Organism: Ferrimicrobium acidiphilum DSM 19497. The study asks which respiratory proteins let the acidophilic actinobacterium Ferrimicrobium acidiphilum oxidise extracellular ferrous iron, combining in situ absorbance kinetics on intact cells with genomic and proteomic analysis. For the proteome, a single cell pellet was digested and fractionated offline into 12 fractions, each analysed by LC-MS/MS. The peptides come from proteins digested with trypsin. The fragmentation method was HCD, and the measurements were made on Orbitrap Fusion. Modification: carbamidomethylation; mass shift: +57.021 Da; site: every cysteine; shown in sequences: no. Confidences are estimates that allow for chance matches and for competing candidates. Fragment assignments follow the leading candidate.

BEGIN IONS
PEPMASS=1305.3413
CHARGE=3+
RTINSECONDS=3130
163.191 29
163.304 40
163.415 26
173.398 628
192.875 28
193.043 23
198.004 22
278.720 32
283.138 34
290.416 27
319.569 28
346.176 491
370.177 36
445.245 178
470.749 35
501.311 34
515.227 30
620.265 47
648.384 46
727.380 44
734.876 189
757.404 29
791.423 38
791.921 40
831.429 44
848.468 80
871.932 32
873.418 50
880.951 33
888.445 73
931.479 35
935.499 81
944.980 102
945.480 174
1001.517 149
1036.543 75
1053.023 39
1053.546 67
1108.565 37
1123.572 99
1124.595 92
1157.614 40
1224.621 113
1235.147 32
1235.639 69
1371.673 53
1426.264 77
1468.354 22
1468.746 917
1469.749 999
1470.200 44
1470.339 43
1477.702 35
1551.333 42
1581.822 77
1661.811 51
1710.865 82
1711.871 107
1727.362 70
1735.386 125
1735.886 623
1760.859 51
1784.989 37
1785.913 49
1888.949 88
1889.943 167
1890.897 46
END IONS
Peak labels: 501.31 (y4), 648.38 (y5), 848.47 (y7), 935.50 (y8), 1036.54 (y9), 1123.57 (y10), 1224.62 (y11), 1371.67 (y12), 1468.75 (y13), 734.88 (y13++), 1581.82 (y14), 791.42 (y14++), 1710.87 (y15), 1235.15 (y22++), 1735.39 (y32++), 346.18 (b3), 445.25 (b4), 727.38 (b7), 1053.02 (b20++), 831.43 (y7-NH3), 283.14 (internal PNA), 620.27 (internal PNASYS), 791.92 (y14++ iso1), 1235.64 (y22++ iso1), 1469.75 (y13 iso1), 1711.87 (y15 iso1)
Peptide matches:
1. [Formyl]-AVFVPNASYSGPVKPSLSQFVELPFTSTSAEFNVLR - about even, 40%
2. anything else - about even, 60%
Neutral mass: 3913.002 Da